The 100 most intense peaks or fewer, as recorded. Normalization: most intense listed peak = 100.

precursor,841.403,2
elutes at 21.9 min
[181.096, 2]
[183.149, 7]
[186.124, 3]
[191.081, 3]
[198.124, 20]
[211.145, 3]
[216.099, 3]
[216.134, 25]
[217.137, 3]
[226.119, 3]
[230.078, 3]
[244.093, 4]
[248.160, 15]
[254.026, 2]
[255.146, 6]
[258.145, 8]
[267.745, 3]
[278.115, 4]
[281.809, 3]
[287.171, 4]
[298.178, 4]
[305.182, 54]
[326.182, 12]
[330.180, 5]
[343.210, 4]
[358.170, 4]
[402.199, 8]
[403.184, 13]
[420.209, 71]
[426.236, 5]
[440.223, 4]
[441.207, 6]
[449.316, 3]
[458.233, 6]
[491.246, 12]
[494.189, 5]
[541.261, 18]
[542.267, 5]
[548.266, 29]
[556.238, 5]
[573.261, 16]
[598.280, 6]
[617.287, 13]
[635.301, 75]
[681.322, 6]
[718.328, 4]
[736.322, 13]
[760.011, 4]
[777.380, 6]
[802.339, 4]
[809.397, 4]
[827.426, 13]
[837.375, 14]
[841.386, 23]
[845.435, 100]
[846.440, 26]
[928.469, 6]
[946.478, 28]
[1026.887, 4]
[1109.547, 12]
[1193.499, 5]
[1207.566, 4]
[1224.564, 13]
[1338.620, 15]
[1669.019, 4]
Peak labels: internal PI-CO at 183.149, internal SK-H2O at 198.124, internal PI at 211.145, b3 at 216.099, internal SK at 216.134, internal SK iso1 at 217.137, internal ND at 230.078, internal GAN[+0.9840] at 244.093, y2 at 248.160, internal ISG at 258.145, y3-H2O at 287.171, internal PIS at 298.178, y3 at 305.182, b4-H2O at 326.182, internal SKN at 330.180, internal KND at 358.170, y4-H2O at 402.199, y4-NH3 at 403.184, y4 at 420.209, internal PISGA at 426.236, b5-H2O at 440.223, b5-NH3 at 441.207, b5 at 458.233, y5 at 491.246, internal NDYT at 494.189, internal PISGAN[+0.9840] at 541.261, internal PISGAN[+0.9840] iso1 at 542.267, y6 at 548.266, b6-NH3 at 556.238, b6 at 573.261, y7-H2O at 617.287, y7 at 635.301, b7-H2O at 718.328, b7 at 736.322, y15²⁺ at 777.380, y9-H2O at 827.426, b8 at 837.375, y9 at 845.435, y9 iso1 at 846.440, y10-H2O at 928.469, y10 at 946.478, y11 at 1109.547, y12-NH3 at 1207.566, y12 at 1224.564, y13 at 1338.620
Best candidate: AGSKNDYTPISGAN[+0.9840]GTK [0.99]
Modified residues: deamidation on N14
Elemental formula: C70H112N20O28
Calculated mass: 1680.7955 Da
Cleavages seen: 13 of 16
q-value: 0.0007
Protein match: Uncharacterized protein (LMXM_31_3010, E9B384)
Taxon: Leishmania mexicana
Residues the ladder does not order: A1-G2, P9-I10, T16-K17

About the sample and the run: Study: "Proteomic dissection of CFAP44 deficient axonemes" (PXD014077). The analysed material came from Leishmania mexicana MHOM/GT/2001/U1103. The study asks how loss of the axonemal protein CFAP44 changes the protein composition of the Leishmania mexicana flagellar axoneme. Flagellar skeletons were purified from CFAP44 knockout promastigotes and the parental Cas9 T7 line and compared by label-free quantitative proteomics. Sample details: strain: MHOM/GT/2001/U1103 Cas9 T7; material: flagellar skeletons (axonemes) of promastigotes; genotype: parental (Cas9 T7); extract: detergent- and salt-insoluble flagellar skeleton fraction. Peptides were produced with trypsin as the protease. Note that the data were acquired on Q Exactive with HCD fragmentation.